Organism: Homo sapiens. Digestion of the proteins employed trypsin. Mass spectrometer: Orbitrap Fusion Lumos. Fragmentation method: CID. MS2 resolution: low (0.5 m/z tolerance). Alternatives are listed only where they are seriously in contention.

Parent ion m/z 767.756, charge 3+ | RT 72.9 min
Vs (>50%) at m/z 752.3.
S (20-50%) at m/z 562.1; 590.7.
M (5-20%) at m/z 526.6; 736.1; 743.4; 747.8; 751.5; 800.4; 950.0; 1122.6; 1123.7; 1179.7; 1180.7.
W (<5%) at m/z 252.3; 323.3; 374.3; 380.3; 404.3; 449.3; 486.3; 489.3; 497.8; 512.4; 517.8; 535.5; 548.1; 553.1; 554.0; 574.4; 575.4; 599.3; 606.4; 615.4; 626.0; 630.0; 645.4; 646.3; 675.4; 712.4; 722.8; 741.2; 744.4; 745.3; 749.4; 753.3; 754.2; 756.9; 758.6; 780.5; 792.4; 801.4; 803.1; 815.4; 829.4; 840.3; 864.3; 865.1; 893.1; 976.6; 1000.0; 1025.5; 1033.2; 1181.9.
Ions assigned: y13^2+ 590.7, b11^2+ 562.1, y13 1179.7, y13 13C 1180.7, b11 1122.6, b6 743.4, b10^2+ 526.6, b7 800.4, y17^2+ 751.5, b11 13C 1123.7, y6 574.4, y4 404.3, b9-H2O 976.6, b7 13C 801.4, b19^2+ 893.1, b8^2+ 449.3, b5 615.4, y9 815.4, b6 13C 744.4
Top candidate: (+229.16)-GSP(+15.99)GAQGPPGAPGPLGIAGITGAR (prob. 70%)